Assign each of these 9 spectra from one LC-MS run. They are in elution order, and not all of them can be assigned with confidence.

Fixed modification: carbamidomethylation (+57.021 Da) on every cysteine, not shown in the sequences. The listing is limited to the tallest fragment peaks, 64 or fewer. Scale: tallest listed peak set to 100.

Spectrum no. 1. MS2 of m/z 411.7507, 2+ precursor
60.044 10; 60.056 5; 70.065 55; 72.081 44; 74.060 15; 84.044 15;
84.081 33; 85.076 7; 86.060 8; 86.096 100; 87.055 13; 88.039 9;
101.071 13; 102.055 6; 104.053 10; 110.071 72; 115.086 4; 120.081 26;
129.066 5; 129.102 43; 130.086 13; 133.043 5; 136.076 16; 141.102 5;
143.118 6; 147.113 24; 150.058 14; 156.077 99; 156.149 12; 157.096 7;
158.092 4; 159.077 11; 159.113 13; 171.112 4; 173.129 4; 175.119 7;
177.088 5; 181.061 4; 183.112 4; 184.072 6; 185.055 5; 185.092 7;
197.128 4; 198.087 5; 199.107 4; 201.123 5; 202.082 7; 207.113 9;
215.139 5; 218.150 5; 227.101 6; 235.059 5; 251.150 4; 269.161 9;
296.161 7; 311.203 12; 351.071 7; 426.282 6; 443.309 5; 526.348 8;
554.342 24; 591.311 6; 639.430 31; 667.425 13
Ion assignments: no assignments
Best candidate: no peptide assigned

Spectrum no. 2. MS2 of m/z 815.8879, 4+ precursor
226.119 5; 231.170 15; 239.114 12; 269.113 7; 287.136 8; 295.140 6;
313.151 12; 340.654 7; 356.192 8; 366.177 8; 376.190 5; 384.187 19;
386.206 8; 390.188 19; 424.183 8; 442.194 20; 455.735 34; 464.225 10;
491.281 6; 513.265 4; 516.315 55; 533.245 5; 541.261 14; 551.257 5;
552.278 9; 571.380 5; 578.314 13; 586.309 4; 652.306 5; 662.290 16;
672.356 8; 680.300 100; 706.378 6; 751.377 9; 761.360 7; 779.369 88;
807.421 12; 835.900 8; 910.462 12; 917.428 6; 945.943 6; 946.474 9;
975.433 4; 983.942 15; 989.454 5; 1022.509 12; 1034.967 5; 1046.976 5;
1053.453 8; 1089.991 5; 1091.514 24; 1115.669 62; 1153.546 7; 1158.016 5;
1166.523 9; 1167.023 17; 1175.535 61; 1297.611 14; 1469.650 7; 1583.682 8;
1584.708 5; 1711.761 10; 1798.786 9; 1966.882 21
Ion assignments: no assignments
Best candidate: unassigned

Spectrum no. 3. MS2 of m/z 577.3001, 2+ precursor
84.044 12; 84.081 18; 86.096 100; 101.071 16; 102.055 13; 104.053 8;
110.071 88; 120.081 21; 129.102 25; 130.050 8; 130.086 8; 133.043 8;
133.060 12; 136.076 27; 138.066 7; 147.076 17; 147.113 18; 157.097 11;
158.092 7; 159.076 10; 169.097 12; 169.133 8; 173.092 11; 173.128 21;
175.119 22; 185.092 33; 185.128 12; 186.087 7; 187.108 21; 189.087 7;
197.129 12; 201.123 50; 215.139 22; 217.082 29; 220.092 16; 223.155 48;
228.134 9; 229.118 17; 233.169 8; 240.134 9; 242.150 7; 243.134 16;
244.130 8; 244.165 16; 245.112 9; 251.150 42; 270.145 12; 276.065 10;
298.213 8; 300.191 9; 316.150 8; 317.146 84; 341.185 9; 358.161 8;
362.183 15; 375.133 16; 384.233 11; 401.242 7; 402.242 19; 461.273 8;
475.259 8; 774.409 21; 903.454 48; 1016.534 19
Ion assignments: 175.119: y1+ +R, 475.259: y5+, 774.409: y8+ +GLE, 903.454: y9+ +E, 1016.534: y10+ +L, 251.150: b2+ +HL, 158.092: y1-NH3+, 362.183: b3-H2O+, 223.155: a2+, 244.130: int(AAT), 84.044: Imm-E-H2O, 86.096: Imm-L/I, 102.055: Imm-E, 110.071: Imm-H
Best candidate: HLEGLEGAATR [0.90]
Calculated mass: 1152.5887 Da | Precursor mass error: -2.7 ppm | Matched intensity: 37%

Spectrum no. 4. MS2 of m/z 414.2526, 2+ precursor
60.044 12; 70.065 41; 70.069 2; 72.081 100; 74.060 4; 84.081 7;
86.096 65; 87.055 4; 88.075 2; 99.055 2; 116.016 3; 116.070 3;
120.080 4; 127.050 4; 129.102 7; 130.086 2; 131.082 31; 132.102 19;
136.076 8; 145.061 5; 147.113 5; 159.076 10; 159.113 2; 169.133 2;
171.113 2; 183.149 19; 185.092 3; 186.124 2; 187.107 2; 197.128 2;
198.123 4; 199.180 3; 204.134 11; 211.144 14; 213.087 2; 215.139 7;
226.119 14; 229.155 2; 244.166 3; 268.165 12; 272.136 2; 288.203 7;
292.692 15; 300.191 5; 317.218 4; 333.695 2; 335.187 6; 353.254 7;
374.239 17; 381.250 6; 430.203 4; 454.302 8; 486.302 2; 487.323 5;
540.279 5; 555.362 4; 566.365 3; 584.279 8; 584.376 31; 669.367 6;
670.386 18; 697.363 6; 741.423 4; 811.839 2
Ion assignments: 147.113: y1+ +K, 204.134: y2+ +G, 317.218: y3+ +I, 374.239: y4+ +G, 487.323: y5+ +I, 244.166: y5++, 584.376: y6+ +P, 292.692: y6++, 145.061: b2+ +GS, 129.102: y1-H2O+, 130.086: y1-NH3+, 186.124: y2-H2O+, 187.107: y2-NH3+, 300.191: y3-NH3+, 127.050: b2-H2O+, 226.119: b3-H2O+, 169.133: int(VP-CO), 171.113: int(IG), 183.149: int(PI-CO), 197.128: int(VP), 211.144: int(PI), 268.165: int(PIG), 381.250: int(PIGI), 60.044: Imm-S, 70.065: Imm-P, 72.081: Imm-V, 84.081: Imm-K-NH3, 86.096: Imm-L/I
Best candidate: GSVPIGIGK [0.98]
Calculated mass: 826.4913 Da | Precursor mass error: -0.7 ppm | Matched intensity: 66%

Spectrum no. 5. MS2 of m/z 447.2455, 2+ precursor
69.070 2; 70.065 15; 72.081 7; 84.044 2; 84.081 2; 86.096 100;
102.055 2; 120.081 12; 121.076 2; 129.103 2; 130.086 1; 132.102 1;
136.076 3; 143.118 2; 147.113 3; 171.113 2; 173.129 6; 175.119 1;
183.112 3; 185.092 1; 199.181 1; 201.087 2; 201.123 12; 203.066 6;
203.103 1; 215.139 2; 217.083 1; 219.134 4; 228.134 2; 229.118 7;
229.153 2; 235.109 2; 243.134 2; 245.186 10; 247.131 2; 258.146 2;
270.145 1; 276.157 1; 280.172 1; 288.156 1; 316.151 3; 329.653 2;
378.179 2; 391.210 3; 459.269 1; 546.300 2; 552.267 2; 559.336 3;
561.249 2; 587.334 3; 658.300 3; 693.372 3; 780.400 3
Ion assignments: 175.119: y1+ +R, 459.269: y4+ +GQV, 546.300: y5+ +S, 693.372: y6+ +F, 780.400: y7+ +S, 201.123: b2+ +IS, 183.112: b2-H2O+, 173.129: a2+, 228.134: int(QV), 235.109: int(SF), 72.081: Imm-V, 84.044: Imm-Q-NH3, 86.096: Imm-L/I, 120.081: Imm-F
Best candidate: ISFSGQVR [0.75]

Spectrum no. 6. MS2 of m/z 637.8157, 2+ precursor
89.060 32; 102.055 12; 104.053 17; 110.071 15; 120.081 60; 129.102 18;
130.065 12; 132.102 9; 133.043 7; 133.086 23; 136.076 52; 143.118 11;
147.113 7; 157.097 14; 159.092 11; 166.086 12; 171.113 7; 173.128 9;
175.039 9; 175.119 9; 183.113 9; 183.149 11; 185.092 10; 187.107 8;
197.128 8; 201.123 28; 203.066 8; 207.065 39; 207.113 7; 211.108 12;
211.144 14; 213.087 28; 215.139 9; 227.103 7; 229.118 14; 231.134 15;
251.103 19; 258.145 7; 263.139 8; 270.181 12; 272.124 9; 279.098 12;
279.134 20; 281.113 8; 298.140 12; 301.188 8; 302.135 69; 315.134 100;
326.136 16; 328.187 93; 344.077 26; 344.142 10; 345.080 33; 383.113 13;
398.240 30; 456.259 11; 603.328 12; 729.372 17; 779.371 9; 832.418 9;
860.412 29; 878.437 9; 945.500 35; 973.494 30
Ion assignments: 302.135: y3+ +PDA, 456.259: b4+, 729.372: b6+ +CI, 860.412: b7+ +M, 973.494: b8+ +L, 832.418: a7+, 945.500: a8+, 104.053: Imm-M, 133.043: Imm-C(cam)
Best candidate: RAIDCIMLPDA [0.65]

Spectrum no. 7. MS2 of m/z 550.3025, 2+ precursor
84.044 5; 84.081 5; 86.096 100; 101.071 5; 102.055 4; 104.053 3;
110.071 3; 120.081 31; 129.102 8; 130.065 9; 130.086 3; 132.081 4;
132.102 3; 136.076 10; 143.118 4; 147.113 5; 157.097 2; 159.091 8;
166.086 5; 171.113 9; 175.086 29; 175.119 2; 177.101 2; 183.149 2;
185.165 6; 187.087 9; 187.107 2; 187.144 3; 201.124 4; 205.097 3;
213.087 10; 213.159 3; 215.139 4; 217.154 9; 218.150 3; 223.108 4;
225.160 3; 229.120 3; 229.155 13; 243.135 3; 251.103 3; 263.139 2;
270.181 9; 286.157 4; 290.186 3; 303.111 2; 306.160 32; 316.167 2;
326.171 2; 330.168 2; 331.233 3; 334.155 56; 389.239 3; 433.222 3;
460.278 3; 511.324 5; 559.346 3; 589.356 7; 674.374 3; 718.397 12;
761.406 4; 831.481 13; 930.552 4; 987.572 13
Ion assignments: no assignments
Best candidate: not identified
Seems to contain ions of: IGVIESLLEK/2 at m/z 550.83, with 147.113: y1+, 171.113: b2+, 270.181: b3+, 389.239: y3+, 589.356: y5+, 718.397: y6+, 831.481: y7+, 930.552: y8+, 987.572: y9+

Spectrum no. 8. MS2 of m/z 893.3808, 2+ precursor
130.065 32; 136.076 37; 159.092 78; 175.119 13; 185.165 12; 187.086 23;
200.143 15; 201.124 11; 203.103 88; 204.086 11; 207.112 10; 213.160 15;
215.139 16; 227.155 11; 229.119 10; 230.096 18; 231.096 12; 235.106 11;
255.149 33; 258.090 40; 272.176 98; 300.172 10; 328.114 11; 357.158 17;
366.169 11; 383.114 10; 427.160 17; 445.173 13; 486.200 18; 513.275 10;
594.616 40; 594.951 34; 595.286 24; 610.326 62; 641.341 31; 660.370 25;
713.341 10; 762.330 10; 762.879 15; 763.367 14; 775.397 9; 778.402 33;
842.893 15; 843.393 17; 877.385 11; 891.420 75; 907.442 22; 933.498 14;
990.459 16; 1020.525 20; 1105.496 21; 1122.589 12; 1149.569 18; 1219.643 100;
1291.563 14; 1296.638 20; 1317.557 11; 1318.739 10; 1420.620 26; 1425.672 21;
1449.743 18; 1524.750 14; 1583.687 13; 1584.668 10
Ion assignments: no assignments
Best candidate: unidentified
Seems to contain ions of: EEWISNTVTAVMVPPHIDGSEIVR/3 at m/z 893.78, with 175.119: y1+, 445.173: b3+, 660.370: y6+, 775.397: y7+, 1122.589: y10+, 1219.643: y11+, 1449.743: y13+

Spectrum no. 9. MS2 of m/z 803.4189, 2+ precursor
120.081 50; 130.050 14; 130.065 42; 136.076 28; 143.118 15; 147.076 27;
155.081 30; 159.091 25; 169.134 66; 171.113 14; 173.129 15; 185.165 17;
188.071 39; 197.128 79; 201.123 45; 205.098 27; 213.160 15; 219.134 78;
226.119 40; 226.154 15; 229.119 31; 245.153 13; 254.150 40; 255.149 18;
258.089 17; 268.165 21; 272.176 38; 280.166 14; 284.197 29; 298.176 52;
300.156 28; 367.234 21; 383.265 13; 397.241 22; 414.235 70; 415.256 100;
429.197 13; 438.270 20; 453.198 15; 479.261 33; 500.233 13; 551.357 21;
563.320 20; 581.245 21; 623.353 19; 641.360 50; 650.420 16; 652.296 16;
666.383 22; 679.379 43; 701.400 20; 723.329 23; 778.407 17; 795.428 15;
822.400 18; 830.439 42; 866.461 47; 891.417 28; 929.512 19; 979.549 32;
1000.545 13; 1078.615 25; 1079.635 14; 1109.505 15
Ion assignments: no assignments
Best candidate: none found

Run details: The study sought Arabidopsis apoplastic proteases that cleave bacterial flagellin at the C-terminus of the flg22 epitope. Proteins secreted into submerged culture medium were separated by native two-dimensional electrophoresis, active gel pieces were found with a fluorescence-quenching substrate and identified by in-gel digestion proteomics. Flagellin digests made with medium from wild-type and subtilase mutant plants were compared, and the leaf apoplast proteome was compared with the submerged culture medium proteome. Sample details: organism: Arabidopsis thaliana; strain: Columbia; material: leaf apoplastic fluid; genotype: wild type; extract: Lys-C/trypsin digest. Protease used: trypsin. MS instrument: Q Exactive | fragmentation: HCD.